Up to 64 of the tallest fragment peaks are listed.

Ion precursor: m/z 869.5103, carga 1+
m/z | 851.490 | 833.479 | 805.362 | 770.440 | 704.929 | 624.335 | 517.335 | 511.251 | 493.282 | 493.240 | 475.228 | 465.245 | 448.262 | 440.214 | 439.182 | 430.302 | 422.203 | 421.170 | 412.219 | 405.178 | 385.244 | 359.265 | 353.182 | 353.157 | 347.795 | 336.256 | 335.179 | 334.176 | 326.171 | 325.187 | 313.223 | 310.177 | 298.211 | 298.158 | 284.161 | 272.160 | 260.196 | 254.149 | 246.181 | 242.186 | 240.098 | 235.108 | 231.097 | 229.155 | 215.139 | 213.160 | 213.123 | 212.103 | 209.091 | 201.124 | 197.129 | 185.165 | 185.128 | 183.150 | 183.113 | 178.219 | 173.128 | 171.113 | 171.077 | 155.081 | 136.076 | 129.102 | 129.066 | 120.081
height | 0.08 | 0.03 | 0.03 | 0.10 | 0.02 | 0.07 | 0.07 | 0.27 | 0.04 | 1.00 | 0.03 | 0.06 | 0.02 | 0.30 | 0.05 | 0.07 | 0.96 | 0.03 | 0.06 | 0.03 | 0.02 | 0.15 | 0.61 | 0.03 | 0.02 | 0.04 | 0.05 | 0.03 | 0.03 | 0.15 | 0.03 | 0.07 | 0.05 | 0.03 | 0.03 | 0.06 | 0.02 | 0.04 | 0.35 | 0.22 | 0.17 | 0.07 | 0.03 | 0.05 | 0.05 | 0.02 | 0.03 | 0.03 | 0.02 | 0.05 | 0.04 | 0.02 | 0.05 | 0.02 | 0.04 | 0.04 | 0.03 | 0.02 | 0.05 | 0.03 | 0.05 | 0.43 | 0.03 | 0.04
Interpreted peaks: y2 +KV 246.18 | y3 +L 359.27 | y4 +A 430.30 | y5 +S 517.34 | b2 +[-17.0265]-QQ 240.10 | b3 +L 353.18 | b4 +S 440.21 | b5 +A 511.25 | b6 +L 624.34 | b4-18 422.20 | b5-18 493.24 | a2 212.10 | a3 325.19 | a4 412.22 | parent-18 851.49 | internal LS-28 173.13 | internal LS-18 183.11 | internal AL 185.13 | internal LS 201.12 | internal LK 242.19 | internal LSA-18 254.15 | internal LSA 272.16 | internal ALK 313.22 | internal LSAL 385.24
Possible identities:
1. [-17.0265]-QQLSALKV | 0.99
Theoretical neutral mass: 868.5018 Da | Precursor mass error: +1.4 ppm | Intensity explained: 72% | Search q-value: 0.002 | Source protein: Myosin-10 (MYH10, P35580) | Protein's organism: Homo sapiens | Measured neutral mass: 868.503 Da | Order not shown by the fragments: Q1-Q2, K7-V8

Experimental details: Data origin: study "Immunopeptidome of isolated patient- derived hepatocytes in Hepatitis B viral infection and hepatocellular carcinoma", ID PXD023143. Species sampled: Homo sapiens. Sample details: extract: HLA-I bound peptides (immunoprecipitation). Was there a digestion step? No, the peptides were measured without protease treatment. The instrument in this experiment was Orbitrap Fusion Lumos; ions were fragmented by HCD.